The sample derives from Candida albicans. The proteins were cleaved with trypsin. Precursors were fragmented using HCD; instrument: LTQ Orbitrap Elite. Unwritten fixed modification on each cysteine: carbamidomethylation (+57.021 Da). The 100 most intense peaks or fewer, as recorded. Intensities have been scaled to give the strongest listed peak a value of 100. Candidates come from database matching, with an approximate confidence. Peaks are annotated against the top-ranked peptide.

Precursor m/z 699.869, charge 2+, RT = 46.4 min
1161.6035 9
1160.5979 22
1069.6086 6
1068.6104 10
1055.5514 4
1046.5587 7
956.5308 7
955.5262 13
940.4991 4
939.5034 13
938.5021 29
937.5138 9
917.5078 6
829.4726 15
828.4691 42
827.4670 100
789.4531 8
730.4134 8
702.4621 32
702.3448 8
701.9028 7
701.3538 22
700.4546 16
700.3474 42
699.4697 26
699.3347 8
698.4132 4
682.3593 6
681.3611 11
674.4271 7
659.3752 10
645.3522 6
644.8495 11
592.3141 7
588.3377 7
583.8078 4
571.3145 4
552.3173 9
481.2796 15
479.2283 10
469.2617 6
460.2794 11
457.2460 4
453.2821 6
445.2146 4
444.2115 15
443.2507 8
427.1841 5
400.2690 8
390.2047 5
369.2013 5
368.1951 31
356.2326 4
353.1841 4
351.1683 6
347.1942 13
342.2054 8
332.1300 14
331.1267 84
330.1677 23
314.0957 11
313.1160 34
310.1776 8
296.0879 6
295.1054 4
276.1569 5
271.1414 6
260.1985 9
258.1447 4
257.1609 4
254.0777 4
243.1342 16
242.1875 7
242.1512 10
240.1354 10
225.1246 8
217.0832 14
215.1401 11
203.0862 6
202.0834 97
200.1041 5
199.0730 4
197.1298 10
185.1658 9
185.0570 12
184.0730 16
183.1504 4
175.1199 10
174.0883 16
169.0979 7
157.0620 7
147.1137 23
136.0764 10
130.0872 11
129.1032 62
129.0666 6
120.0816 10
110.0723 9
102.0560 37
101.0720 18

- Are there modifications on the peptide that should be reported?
  The answer is no.

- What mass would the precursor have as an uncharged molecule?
  It comes to 1397.723 Da, via (m/z − 1.00728) × 2.

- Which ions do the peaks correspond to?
  - y1, 147.1137
- y2, 276.1569
- y3, 347.1942
- y4, 460.2794
- y5, 588.3377
- y6, 659.3752
- y7, 730.4134
- y8, 827.4670
- y9, 955.5262
- y10, 1068.6104
- b2, 202.0834
- b3, 331.1267
- b4, 444.2115
- y1-18, 129.1032
- y1-17, 130.0872
- y2-18, 258.1447
- y3-17, 330.1677
- y4-17, 443.2507
- y5-17, 571.3145
- y9-18, 937.5138
- y9-17, 938.5021
- y9-18^2, 469.2617
- b2-18, 184.0730
- b2-17, 185.0570
- b3-18, 313.1160
- b4-17, 427.1841
- a2, 174.0883
- internal PA, 169.0979
- internal SE-18, 199.0730
- internal AQ, 200.1041
- internal EI-28, 215.1401
- internal SE, 217.0832
- internal EI-18, 225.1246
- internal PAA, 240.1354
- internal IQ, 242.1512
- internal EI, 243.1342
- internal AAQ, 271.1414
- internal QPAA, 368.1951
- internal PAAQI, 481.2796
- internal PAAQIA, 552.3173
- immonium Q, 101.0720
- immonium E, 102.0560
- b2 M+1, 203.0862
- b3 M+1, 332.1300
- internal QPAA M+1, 369.2013
- b4 M+1, 445.2146
- y8 M+1, 828.4691
- y8 M+2, 829.4726
- y9-17 M+1, 939.5034
- y9-17 M+2, 940.4991
- y9 M+1, 956.5308
- y10 M+1, 1069.6086

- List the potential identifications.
  1) NSEIQPAAQIAEK	99%